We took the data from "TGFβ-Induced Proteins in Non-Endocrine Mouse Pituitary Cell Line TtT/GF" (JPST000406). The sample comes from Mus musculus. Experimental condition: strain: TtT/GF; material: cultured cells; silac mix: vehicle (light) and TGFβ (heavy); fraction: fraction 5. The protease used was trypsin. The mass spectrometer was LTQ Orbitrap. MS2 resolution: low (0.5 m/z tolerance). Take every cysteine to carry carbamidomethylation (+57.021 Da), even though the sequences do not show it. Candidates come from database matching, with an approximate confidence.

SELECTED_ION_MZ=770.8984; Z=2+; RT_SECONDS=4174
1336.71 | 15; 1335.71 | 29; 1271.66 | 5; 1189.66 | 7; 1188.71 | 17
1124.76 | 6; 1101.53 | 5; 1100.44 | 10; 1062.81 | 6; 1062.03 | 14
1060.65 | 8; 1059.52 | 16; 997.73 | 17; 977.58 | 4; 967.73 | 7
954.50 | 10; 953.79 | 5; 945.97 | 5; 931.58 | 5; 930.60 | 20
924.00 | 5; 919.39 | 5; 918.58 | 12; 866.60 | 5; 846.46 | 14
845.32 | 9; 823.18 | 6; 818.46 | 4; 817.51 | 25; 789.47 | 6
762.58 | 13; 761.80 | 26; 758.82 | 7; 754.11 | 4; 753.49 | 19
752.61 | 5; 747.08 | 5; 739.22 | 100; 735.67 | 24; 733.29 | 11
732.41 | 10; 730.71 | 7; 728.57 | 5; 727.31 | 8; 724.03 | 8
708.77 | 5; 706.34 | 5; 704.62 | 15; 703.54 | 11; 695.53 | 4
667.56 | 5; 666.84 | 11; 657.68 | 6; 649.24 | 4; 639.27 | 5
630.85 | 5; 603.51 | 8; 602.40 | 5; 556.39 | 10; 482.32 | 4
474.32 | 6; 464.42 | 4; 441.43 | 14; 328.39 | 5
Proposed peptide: AK[Label:13C(6)]FEELNM[Oxidation]DLFR[Label:13C(6)] (very strong, 99%)
Modified residues: a heavy SILAC label on K2, oxidation on M8 and a heavy SILAC label on R12 | Elemental formula: C56[13C]12H105N17O21S | Precursor mass error: +1.8 ppm | Explained intensity: 35% | From protein: Endoplasmic reticulum chaperone BiP (Hspa5, P20029) | Species: Mus musculus | Residues whose order the peaks leave open: F11-R12
Matched peaks: y2 328.39, y3 441.43, b4-H2O 464.42, b4 482.32, y4 556.39, y5 703.54, y11 2+ 735.67, prec-H2O 2+ 761.80, y6 817.51, y6 isotope 818.46, y7 930.60, y7 isotope 931.58, y8 1059.52, y8 isotope 1060.65, y9 1188.71, y9 isotope 1189.66, y10 1335.71, y10 isotope 1336.71